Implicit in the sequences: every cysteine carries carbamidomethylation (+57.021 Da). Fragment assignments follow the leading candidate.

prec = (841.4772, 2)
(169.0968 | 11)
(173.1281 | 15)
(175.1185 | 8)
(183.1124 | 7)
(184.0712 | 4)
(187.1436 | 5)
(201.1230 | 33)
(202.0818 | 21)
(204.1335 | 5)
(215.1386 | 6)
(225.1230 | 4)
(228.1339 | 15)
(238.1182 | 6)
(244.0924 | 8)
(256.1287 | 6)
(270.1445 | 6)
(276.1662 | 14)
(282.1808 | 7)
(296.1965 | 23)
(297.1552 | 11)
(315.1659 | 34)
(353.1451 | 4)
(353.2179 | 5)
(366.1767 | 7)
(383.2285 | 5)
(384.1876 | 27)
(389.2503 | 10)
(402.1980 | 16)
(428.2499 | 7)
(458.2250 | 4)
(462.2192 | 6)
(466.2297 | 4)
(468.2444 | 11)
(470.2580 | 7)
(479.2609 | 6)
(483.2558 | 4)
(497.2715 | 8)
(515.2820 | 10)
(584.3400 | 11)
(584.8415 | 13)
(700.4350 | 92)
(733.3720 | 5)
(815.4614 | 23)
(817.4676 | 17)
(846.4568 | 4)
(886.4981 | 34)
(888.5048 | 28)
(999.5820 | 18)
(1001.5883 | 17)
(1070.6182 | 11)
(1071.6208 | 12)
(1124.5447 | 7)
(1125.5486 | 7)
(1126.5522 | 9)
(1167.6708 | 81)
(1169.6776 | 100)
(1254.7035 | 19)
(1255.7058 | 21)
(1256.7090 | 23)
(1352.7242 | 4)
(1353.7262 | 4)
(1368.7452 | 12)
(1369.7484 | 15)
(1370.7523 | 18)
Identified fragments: y1 175.1185; y2 276.1662; y3 389.2503; y6 700.4350; y7 815.4614; y8 886.4981; y9 999.5820; y10 1070.6182; y11 1167.6708; y11(2+) 584.3400; y12 1254.7035; y13 1368.7452; b2 201.1230; b4 428.2499; b5 515.2820; b2-18 183.1124; b3-18 296.1965; b5-18 497.2715; a2 173.1281; internal PA 169.0968; internal NS-18 184.0712; internal TL-28 187.1436; internal NS 202.0818; internal TL 215.1386; internal IN 228.1339; internal SPA-18 238.1182; internal SPA 256.1287; internal PAL 282.1808; internal SIN-18 297.1552; internal SIN 315.1659; internal PALA 353.2179; internal SINS 402.1980; internal PALAD 468.2444; y11(2+) iso1 584.8415; y10 iso1 1071.6208; y12 iso1 1255.7058; y12 iso2 1256.7090; y13 iso1 1369.7484; y13 iso2 1370.7523
Candidates, best first: {"ISINSPALADPTLITR": 0.99}
Mass error: -0.7 ppm
Explained intensity: 70%
Backbone bonds with an ion: 12 of 15
Protein: Imidazole glycerol phosphate synthase subunit HisF (hisF, P60665)
Taxon: Escherichia coli

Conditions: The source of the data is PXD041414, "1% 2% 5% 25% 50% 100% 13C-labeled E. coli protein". Sample: Escherichia coli. Protease used: trypsin. Recorded with HCD fragmentation (instrument: Orbitrap Fusion).